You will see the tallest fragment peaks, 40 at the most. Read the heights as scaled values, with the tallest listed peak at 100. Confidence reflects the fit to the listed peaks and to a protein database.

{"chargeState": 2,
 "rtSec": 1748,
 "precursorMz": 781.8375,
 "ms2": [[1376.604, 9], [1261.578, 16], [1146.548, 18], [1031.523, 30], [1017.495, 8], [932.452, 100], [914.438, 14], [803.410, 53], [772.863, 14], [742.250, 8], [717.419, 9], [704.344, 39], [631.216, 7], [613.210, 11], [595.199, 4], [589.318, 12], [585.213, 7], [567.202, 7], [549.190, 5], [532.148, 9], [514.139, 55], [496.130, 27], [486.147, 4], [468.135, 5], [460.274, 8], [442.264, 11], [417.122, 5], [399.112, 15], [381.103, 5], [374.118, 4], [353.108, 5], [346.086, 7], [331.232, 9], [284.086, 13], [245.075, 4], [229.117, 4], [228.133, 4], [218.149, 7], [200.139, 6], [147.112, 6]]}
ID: EGDDDVEVDEELAK
Certainty: very high
Modified residues: none | Chemical formula: C63H99N15O31 | Explained intensity: 82% | Bond coverage: 12 of 13 | Observed mass: 1561.660 Da
Peak labels: y8 = 932.452, b5-H2O = 514.139, y7 = 803.410, y6 = 704.344, y9 = 1031.523, y10 = 1146.548, y11 = 1261.578, b4-H2O = 399.112, y8-H2O = 914.438, b3-H2O = 284.086, y5 = 589.318, y4-H2O = 442.264, b6-H2O = 613.210, y12 = 1376.604, b5 = 532.148, y3 = 331.232, y4 = 460.274, b7-H2O = 742.250, int(DDD) = 346.086, y2 = 218.149, b6 = 631.216, y2-H2O = 200.139, y1 = 147.112, b4 = 417.122, int(VE) = 229.117, int(DEE) = 374.118, int(DE) = 245.075

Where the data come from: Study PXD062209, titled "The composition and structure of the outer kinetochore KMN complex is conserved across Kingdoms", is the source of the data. The sample material stems from Arabidopsis thaliana. Affinity purification coupled to mass spectrometry in Arabidopsis cell suspension cultures was used to define the composition of the outer kinetochore KMN complex in plants. DSN1, CSM1 (N- and C-terminal GSrhino fusions) and KNL1 (N-terminal fusion) served as baits, each purified in triplicate. Interactors were filtered against a large control AP-MS dataset of non-related baits. Sample conditions: material: cell suspension culture; extract: GSrhino affinity purification, on-bead digest. The digesting enzyme was trypsin. MS/MS acquired on Q Exactive.